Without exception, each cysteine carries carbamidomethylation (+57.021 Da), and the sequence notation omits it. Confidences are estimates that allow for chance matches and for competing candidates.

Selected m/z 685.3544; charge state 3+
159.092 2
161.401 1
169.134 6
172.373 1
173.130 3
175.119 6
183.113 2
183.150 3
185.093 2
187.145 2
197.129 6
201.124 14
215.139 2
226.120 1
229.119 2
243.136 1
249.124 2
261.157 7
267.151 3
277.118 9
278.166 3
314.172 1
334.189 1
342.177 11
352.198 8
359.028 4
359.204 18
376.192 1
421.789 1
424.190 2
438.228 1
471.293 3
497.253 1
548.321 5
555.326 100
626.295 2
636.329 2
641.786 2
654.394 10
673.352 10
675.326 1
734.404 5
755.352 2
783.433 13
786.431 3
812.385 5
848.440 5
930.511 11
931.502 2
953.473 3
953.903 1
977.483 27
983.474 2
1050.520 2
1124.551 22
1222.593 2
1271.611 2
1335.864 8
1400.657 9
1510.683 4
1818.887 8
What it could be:
* TLHPVWNEFFEVPVPSR, 0.99
Modified residues: none; Molecular formula: C98H140N24O25; Error: -0.4 ppm; Matched intensity: 75%; Cleavages seen: 12 of 16; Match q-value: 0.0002; Residues whose order the peaks leave open: T1-L2, P4-V5, P13-V14, P15-S16
Matched peaks:
| m/z | ion |
|---|---|
| 159.092 | imm. W |
| 175.119 | y1 |
| 185.093 | internal PS |
| 187.145 | a2 |
| 197.129 | b2-H2O |
| 201.124 | internal EV-CO |
| 215.139 | b2 |
| 229.119 | internal EV |
| 249.124 | internal EF-CO |
| 277.118 | internal EF |
| 278.166 | y5²⁺ |
| 334.189 | b3-H2O |
| 342.177 | y3-NH3 |
| 352.198 | b3 |
| 359.204 | y3 |
| 424.190 | internal EFF |
| 497.253 | internal PVWN |
| 548.321 | b5 |
| 555.326 | y5 |
| 626.295 | internal PVWNE |
| 654.394 | y6 |
| 734.404 | b6 |
| 783.433 | y7 |
| 848.440 | b7 |
| 930.511 | y8 |
| 977.483 | b8 |
| 1124.551 | b9 |
| 1271.611 | b10 |
| 1400.657 | b11 |

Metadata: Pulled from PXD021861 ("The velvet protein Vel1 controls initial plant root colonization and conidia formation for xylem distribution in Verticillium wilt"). Sample species: Verticillium dahliae JR2. Recorded for this sample: strain: JR2; material: mycelium; medium: potato dextrose medium; time: 72 h growth; extract: GFP-Trap affinity pull-down. Proteolysis was carried out with trypsin. Instrument: Q Exactive HF. Charge deconvolution was applied to those fragments whose charge was readable.